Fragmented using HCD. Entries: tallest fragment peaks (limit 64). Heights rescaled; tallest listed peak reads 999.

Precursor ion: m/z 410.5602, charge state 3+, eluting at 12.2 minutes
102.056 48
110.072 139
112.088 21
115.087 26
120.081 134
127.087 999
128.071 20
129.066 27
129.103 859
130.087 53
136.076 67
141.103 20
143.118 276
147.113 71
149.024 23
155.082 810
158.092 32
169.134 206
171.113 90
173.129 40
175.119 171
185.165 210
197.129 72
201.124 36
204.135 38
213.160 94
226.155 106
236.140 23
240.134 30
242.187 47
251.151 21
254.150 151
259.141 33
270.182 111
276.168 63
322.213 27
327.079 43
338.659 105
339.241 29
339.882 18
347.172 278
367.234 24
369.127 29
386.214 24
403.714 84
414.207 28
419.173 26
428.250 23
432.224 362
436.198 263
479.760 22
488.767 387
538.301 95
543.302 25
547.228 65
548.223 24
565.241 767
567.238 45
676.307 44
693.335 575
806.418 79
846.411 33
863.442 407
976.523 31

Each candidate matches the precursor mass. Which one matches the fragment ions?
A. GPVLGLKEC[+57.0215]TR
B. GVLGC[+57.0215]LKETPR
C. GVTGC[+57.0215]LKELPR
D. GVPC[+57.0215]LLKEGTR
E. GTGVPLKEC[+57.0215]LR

Answer A: GPVLGLKEC[+57.0215]TR. b and y ions that find a matching peak: 16 for A, 3 for B, 2 for C, 5 for D and 1 for E.

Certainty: secure, 99%
Marked peaks:
175.119  y1
276.168  y2
436.198  y3
565.241  y4
693.335  y5
347.172  y5^2+
806.418  y6
403.714  y6^2+
863.442  y7
432.224  y7^2+
976.523  y8
488.767  y8^2+
538.301  y9^2+
155.082  b2
254.150  b3
367.234  b4
158.092  y1-NH3
259.141  y2-NH3
419.173  y3-NH3
547.228  y4-H2O
676.307  y5-NH3
338.659  y5-NH3^2+
846.411  y7-NH3
479.760  y8-H2O^2+
236.140  b3-H2O
127.087  a2
226.155  a3
339.241  a4
143.118  LG-CO internal
169.134  PV-CO internal
171.113  LG internal
185.165  VL-CO internal
197.129  PV internal
213.160  VL internal
242.187  LK internal
270.182  VLG internal
428.250  GLKE internal
102.056  imm. E
112.088  imm. R-NH3